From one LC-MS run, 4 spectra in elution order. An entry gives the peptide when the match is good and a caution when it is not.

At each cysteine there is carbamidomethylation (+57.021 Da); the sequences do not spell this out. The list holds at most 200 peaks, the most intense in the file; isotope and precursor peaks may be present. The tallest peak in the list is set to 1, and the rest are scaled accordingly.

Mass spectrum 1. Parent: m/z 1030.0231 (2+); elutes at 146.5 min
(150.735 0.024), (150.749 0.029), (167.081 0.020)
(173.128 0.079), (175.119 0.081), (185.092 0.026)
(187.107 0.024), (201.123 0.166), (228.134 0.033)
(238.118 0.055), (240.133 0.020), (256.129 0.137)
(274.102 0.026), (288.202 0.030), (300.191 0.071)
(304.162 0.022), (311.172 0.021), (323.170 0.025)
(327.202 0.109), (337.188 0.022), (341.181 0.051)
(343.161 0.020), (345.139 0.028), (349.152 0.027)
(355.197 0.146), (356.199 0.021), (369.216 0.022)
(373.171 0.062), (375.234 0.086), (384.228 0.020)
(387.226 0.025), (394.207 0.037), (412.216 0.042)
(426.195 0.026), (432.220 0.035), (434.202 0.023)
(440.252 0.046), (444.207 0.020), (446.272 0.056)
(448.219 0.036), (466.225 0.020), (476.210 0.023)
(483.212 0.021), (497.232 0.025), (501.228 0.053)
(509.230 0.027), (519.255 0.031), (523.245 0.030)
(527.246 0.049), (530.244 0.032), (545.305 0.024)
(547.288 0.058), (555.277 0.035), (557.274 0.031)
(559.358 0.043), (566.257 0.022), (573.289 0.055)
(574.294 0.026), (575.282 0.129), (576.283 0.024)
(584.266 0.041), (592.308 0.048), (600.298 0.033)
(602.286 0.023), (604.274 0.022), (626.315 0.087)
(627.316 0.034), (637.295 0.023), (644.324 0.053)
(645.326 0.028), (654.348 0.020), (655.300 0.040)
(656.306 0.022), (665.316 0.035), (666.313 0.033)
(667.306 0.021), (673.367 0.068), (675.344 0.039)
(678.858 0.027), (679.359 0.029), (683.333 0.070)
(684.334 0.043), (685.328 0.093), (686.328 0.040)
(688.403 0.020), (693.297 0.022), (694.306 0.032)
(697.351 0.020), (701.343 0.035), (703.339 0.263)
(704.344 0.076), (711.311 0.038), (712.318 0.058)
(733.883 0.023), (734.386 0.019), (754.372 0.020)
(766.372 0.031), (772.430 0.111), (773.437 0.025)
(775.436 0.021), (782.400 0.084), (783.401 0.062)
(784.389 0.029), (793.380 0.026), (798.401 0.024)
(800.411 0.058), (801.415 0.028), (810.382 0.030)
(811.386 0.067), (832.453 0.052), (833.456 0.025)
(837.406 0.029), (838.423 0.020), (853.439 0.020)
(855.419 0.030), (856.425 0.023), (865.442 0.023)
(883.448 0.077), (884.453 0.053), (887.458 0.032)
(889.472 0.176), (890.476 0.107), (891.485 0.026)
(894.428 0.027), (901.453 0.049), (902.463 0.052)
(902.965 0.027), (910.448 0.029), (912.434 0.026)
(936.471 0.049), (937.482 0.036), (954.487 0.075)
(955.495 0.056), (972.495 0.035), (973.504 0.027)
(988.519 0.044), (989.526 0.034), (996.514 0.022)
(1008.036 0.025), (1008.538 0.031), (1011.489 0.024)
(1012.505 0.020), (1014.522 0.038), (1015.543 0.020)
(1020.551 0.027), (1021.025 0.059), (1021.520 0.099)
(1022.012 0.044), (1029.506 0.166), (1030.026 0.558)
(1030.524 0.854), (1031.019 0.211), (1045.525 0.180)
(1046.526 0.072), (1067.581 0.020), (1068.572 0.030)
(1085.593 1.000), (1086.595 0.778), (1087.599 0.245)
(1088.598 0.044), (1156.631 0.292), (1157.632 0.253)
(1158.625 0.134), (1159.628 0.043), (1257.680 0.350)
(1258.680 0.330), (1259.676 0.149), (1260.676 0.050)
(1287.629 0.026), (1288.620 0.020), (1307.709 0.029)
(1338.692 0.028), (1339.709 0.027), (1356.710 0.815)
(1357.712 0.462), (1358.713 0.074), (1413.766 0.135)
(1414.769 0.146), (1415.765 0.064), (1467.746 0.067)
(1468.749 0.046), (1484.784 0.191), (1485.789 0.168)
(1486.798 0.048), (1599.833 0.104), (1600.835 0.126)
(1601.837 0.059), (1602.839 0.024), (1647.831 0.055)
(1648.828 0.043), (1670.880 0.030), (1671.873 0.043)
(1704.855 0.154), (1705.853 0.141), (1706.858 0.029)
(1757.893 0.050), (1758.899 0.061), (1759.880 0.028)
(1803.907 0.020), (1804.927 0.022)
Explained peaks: y1 175.119 | y2 304.162 | y3 432.220 | y4 545.305 | y6 673.367 | y7 772.430 | y8 887.458 | y10 1045.525 | y13 1356.710 | y13^2+ 678.858 | y15 1647.831 | y16 1704.855 | y17 1803.907 | y17^2+ 902.463 | b2 185.092 | b3 256.129 | b4 355.197 | b5 412.216 | b6 575.282 | b7 703.339 | b10 1014.522 | b13 1287.629 | y13-H2O 1338.692 | y14-NH3 1467.746 | y14-H2O^2+ 733.883 | y19-H2O^2+ 972.495 | b2-H2O 167.081 | b3-H2O 238.118 | b4-H2O 337.188 | b5-H2O 394.207 | b6-H2O 557.274 | b7-H2O 685.328 | b10-H2O 996.514 | a3 228.134 | a4 327.202 | a6 547.288 | a7 675.344 | parent-H2O^2+ 1021.025 | parent-NH3^2+ 1021.520 | parent^2+ 1030.026 | int(GTD) 274.102 | int(DVGA) 343.161 | int(GYQ) 349.152 | int(GTDV) 373.171 | int(QPTL) 440.252 | int(VGYQ) 448.219 | b4 isotope 356.199 | b6 isotope 576.283 | y13^2+ isotope 679.359 | b7-H2O isotope 686.328 | b7 isotope 704.344 | y14-H2O^2+ isotope 734.386 | y7 isotope 773.437 | y17^2+ isotope 902.965 | parent^2+ isotope 1030.524 | parent^2+ 2nd isotope 1031.019 | y10 isotope 1046.526 | y13 isotope 1357.712 | y13 2nd isotope 1358.713 | y14-NH3 isotope 1468.749 | y15 isotope 1648.828 | y16 isotope 1705.853 | y16 2nd isotope 1706.858
Best hit: PSAVGYQPTLGTDVGALQER
Conf.: 0.99
Not ruled out: n/a

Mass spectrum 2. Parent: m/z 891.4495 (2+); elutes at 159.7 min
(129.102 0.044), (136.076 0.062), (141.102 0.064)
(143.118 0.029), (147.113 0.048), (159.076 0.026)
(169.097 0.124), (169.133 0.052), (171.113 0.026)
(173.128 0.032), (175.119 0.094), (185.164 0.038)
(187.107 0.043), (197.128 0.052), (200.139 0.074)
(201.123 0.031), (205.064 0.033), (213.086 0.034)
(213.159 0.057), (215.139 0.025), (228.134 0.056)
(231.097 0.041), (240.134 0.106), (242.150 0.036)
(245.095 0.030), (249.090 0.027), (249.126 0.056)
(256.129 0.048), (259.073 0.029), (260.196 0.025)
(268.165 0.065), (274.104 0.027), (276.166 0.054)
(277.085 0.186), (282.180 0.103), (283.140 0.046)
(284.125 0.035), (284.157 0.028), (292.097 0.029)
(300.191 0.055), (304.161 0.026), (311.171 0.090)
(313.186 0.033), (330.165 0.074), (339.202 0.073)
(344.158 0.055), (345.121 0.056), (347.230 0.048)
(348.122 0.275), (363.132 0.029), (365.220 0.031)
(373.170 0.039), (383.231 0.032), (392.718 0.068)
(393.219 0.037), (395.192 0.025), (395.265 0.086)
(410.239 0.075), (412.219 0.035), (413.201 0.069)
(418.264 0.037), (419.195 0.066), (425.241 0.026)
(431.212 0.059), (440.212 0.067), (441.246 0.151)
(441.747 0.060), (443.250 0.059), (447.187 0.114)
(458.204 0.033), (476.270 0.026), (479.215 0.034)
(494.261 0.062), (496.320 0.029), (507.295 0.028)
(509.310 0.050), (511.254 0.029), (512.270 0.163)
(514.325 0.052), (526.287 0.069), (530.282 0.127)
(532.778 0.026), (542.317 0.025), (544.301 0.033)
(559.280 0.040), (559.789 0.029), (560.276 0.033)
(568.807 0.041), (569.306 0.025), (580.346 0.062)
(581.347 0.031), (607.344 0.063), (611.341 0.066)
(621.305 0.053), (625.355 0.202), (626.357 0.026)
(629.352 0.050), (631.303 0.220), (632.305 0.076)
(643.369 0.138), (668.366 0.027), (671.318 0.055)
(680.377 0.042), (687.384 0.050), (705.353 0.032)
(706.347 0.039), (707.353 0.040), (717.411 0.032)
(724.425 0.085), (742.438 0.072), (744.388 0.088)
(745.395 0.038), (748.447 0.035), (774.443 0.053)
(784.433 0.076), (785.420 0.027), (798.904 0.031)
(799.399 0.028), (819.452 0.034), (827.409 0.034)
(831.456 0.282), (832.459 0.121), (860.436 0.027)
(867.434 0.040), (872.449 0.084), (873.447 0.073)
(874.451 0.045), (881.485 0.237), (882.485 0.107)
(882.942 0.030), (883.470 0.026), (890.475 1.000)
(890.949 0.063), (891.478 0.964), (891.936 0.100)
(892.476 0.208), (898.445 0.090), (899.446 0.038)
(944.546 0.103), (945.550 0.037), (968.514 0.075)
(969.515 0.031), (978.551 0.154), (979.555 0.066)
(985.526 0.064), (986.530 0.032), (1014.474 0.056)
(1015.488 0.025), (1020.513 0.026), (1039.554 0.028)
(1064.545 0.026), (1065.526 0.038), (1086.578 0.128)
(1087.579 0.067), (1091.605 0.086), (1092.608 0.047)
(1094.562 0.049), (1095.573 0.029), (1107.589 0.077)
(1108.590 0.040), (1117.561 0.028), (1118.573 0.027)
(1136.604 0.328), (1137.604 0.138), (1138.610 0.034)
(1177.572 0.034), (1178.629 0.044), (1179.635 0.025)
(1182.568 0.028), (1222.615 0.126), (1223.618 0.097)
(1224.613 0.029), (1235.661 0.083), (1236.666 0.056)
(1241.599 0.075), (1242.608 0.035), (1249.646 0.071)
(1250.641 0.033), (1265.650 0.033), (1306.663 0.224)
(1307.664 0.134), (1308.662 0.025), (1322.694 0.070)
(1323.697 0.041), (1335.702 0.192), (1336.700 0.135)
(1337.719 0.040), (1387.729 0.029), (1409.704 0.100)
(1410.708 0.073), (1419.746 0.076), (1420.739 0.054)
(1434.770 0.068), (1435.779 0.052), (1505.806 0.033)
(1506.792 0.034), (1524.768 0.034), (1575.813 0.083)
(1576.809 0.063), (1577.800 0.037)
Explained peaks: none made
Best hit: unidentified

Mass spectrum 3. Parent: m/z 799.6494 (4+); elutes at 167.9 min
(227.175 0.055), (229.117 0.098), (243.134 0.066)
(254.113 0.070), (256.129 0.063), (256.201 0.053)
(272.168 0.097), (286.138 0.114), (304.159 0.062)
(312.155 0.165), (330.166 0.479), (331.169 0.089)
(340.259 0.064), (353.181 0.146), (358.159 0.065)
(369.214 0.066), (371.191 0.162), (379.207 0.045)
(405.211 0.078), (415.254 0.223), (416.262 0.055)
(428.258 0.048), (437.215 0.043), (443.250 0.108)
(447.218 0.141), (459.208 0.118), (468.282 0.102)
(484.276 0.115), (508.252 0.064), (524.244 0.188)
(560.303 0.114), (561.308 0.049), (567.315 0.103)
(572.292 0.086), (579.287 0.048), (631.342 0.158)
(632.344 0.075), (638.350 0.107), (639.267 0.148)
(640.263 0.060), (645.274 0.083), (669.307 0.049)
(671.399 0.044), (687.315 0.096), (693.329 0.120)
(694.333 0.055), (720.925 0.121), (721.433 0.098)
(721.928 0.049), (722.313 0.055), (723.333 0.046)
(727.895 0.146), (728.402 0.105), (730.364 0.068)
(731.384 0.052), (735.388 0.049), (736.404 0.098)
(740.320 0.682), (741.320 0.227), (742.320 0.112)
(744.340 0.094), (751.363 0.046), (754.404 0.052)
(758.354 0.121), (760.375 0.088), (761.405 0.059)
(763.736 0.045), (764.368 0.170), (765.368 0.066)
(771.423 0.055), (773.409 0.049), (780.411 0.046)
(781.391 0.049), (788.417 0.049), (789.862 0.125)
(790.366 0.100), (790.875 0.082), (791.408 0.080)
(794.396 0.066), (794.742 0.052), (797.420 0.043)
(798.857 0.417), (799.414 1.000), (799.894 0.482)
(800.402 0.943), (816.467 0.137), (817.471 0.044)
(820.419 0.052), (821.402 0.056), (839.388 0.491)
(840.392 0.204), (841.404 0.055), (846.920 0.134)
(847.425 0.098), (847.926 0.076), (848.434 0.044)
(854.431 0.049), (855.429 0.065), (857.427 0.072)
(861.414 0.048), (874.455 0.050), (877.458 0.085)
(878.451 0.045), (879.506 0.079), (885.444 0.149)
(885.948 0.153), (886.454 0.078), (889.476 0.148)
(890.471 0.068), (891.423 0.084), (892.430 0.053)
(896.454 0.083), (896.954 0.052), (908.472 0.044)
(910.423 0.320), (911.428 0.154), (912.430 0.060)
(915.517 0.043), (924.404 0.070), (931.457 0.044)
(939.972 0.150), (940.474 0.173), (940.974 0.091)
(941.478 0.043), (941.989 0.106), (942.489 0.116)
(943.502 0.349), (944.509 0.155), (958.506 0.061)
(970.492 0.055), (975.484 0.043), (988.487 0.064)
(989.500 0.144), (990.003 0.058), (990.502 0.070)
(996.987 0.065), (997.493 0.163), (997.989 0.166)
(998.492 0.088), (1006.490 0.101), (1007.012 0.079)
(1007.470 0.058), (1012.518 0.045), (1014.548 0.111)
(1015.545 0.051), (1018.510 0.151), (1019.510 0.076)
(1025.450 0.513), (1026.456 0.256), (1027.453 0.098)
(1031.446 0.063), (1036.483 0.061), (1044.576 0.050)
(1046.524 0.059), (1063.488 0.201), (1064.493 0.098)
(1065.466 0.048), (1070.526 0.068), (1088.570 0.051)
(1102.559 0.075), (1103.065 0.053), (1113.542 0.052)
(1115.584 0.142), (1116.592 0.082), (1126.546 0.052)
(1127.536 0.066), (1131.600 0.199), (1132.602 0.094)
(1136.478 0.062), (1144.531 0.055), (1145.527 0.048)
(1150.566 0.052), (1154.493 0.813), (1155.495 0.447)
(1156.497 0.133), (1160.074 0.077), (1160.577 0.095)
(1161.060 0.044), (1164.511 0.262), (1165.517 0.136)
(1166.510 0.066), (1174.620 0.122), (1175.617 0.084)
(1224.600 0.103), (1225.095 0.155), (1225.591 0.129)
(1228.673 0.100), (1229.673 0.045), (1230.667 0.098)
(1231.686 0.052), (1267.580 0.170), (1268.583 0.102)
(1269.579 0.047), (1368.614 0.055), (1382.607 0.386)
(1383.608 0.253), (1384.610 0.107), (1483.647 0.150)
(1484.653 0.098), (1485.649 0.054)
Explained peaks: y3 379.207 | y4 508.252 | y5 579.287 | y6 693.329 | y7 764.368 | y8 877.458 | y11 1174.620 | y15^2+ 773.409 | y16^2+ 846.920 | y17^2+ 896.454 | y18^2+ 939.972 | y19^2+ 989.500 | b5 484.276 | y9-H2O 958.506 | y18-NH3^2+ 931.457 | y22-H2O^2+ 1161.060 | b23-H2O^2+ 1150.566 | y6 isotope 694.333 | y7 isotope 765.368 | y16^2+ isotope 847.425 | y16^2+ 2nd isotope 847.926 | y16^2+ 3rd isotope 848.434 | y17^2+ isotope 896.954 | y18^2+ isotope 940.474 | y18^2+ 2nd isotope 940.974 | y18^2+ 3rd isotope 941.478 | y19^2+ isotope 990.003 | y19^2+ 2nd isotope 990.502 | y11 isotope 1175.617
Best hit: VVGIDLGTTNSCVSVM[Oxidation]EGGKPTVIANAEGFR isolated at M+1
Conf.: 0.65
Not ruled out: VVGIDLGTTN[Deamidated]SCVSVM[Oxidation]EGGKPTVIANAEGFR [0.20]
The 1 Da shift has two readings: isotope or deamidation.

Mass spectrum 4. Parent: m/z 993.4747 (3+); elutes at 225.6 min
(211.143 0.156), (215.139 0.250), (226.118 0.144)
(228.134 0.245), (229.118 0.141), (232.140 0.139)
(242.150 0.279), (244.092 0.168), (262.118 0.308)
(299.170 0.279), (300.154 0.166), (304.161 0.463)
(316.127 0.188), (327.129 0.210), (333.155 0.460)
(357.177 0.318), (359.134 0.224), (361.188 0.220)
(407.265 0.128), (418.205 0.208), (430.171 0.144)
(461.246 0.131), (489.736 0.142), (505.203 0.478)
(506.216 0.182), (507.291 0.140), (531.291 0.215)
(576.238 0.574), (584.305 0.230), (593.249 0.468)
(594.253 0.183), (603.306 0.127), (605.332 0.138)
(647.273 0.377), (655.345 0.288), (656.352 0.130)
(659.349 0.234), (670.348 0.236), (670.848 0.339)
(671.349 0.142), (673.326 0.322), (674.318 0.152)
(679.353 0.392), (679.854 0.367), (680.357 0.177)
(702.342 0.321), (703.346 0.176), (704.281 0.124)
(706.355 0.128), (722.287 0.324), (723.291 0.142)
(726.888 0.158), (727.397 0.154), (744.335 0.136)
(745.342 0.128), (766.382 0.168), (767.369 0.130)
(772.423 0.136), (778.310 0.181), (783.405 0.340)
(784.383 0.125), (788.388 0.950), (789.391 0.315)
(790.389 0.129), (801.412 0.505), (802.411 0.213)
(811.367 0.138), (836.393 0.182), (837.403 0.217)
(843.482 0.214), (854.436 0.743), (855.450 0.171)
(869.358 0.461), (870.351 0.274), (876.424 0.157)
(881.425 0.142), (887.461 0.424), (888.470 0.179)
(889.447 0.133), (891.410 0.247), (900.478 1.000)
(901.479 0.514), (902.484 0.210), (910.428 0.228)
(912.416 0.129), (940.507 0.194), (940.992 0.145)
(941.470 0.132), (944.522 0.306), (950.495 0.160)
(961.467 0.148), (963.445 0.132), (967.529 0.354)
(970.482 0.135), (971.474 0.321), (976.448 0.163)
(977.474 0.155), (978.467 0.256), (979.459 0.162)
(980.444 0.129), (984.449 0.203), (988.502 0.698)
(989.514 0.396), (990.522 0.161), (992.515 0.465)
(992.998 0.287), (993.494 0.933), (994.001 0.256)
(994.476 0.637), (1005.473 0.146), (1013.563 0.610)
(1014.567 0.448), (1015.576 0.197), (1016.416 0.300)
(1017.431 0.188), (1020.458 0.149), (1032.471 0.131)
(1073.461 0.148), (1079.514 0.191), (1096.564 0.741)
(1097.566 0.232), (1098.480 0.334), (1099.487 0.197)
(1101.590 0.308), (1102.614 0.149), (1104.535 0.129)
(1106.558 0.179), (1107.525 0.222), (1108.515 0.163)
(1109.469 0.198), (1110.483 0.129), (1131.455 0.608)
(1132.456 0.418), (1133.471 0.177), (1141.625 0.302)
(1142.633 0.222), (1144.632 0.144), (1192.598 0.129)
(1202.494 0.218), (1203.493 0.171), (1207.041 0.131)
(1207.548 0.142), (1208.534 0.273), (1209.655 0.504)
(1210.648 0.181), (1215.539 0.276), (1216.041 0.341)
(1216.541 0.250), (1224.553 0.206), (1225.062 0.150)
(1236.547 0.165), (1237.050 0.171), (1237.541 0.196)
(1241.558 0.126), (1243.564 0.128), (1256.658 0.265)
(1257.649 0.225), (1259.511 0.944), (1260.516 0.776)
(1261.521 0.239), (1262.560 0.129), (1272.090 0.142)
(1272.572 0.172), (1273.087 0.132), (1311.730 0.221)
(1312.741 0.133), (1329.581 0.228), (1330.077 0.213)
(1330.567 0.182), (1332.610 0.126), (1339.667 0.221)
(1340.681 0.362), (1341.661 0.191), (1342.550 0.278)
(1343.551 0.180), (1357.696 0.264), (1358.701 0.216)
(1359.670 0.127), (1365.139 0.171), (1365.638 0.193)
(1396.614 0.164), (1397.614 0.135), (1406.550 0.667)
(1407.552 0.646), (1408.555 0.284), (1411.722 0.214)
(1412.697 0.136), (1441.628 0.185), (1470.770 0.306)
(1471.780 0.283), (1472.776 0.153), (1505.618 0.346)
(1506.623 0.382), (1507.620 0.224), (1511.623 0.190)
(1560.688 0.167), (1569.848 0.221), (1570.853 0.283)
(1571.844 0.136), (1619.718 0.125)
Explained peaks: y2 304.161 | y4 506.216 | y5 593.249 | y6 722.287 | y7 869.358 | y8 1016.416 | y9 1131.455 | y10 1202.494 | y11 1259.511 | y12 1406.550 | y13 1505.618 | b6 702.342 | b7 801.412 | b8 900.478 | b9 1013.563 | b9^2+ 507.291 | b10 1141.625 | b11 1256.658 | b12 1357.696 | b12^2+ 679.353 | b13 1470.770 | b14 1569.848 | b16^2+ 887.461 | y6-H2O 704.281 | y12-CH4SO 1342.550 | y13-CH4SO 1441.628 | y22-H2O^2+ 1236.547 | b7-H2O 783.405 | b7-NH3 784.383 | b12-H2O 1339.667 | b12-NH3 1340.681 | b12-H2O^2+ 670.348 | b12-NH3^2+ 670.848 | b13-H2O^2+ 726.888 | b18-H2O^2+ 971.474 | int(GAD) 244.092 | int(LQD) 357.177 | y5 isotope 594.253 | b12-NH3^2+ isotope 671.349 | b12^2+ isotope 679.854 | b12^2+ 2nd isotope 680.357 | b6 isotope 703.346 | y6 isotope 723.291 | b7 isotope 802.411 | b8 isotope 901.479 | b8 2nd isotope 902.484 | b9 isotope 1014.567 | b9 2nd isotope 1015.576 | y9 isotope 1132.456 | b10 isotope 1142.633 | y10 isotope 1203.493 | y22-H2O^2+ isotope 1237.050 | y22-H2O^2+ 2nd isotope 1237.541 | y11 isotope 1260.516 | y11 2nd isotope 1261.521 | y12-CH4SO isotope 1343.551 | b12 isotope 1358.701 | y12 isotope 1407.552 | y12 2nd isotope 1408.555 | b13 isotope 1471.780 | b13 2nd isotope 1472.776 | y13 isotope 1506.623 | y13 2nd isotope 1507.620 | b14 isotope 1570.853 | b14 2nd isotope 1571.844
Best hit: SRIETDVVLQDTLVM[Oxidation]GADFFESSDER isolated at M+3
Conf.: 0.99
Not ruled out: n/a

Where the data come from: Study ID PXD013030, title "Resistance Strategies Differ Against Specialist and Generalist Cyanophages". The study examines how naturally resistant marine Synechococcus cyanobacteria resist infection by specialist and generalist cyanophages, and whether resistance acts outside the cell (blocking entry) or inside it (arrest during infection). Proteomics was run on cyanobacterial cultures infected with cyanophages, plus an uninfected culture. Conditions of this sample: organism: Synechococcus; treatment: cyanophage infection. The digestion used trypsin. Spectra were acquired by HCD fragmentation; the instrument was Q Exactive.